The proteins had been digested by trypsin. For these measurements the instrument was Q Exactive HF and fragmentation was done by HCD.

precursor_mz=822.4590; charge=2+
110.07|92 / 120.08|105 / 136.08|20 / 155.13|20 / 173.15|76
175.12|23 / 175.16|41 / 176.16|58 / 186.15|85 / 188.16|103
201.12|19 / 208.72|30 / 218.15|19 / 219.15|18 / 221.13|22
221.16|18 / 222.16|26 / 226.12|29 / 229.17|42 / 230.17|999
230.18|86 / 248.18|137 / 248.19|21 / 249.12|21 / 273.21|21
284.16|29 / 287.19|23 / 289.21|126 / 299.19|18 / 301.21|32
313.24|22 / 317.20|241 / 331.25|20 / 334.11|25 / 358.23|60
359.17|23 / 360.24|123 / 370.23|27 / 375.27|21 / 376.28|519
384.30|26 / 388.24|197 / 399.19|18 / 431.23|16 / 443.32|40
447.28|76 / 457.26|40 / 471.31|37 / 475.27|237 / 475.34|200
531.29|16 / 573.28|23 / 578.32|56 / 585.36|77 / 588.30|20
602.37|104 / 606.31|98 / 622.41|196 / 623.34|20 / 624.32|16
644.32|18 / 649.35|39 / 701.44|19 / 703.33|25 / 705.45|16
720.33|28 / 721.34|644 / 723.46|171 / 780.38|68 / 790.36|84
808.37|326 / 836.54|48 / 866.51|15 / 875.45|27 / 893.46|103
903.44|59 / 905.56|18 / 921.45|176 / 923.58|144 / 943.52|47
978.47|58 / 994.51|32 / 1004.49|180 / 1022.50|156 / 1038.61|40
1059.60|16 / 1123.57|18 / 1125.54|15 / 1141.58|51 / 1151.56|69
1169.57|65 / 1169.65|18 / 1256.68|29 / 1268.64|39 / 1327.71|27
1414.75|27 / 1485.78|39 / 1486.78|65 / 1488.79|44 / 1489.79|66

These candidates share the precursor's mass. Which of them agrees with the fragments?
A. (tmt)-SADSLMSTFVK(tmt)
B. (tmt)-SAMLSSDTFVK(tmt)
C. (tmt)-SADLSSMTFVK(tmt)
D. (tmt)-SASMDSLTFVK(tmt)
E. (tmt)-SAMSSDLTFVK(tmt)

(tmt)-SASMDSLTFVK(tmt) (D). Matched b and y ions stand at 12 for A, 12 for B, 12 for C, 20 for D and 16 for E.

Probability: 0.99
Fragment annotation: 376.28 = y1, 475.34 = y2, 622.41 = y3, 723.46 = y4, 836.54 = y5, 923.58 = y6, 1038.61 = y7, 1169.65 = y8, 1256.68 = y9, 1327.71 = y10, 317.20 = b1, 388.24 = b2, 475.27 = b3, 606.31 = b4, 721.34 = b5, 808.37 = b6, 921.45 = b7, 1022.50 = b8, 1169.57 = b9, 1268.64 = b10, 705.45 = y4-H2O, 905.56 = y6-H2O, 370.23 = b2-H2O, 457.26 = b3-H2O, 588.30 = b4-H2O, 703.33 = b5-H2O, 790.36 = b6-H2O, 903.44 = b7-H2O, 1004.49 = b8-H2O, 1151.56 = b9-H2O, 289.21 = a1, 360.24 = a2, 447.28 = a3, 578.32 = a4, 780.38 = a6, 893.46 = a7, 994.51 = a8, 1141.58 = a9, 201.12 = SL internal, 221.13 = TF-CO internal, 249.12 = TF internal, 334.11 = SMD internal, 120.08 = imm F, 230.17 = cleaved tag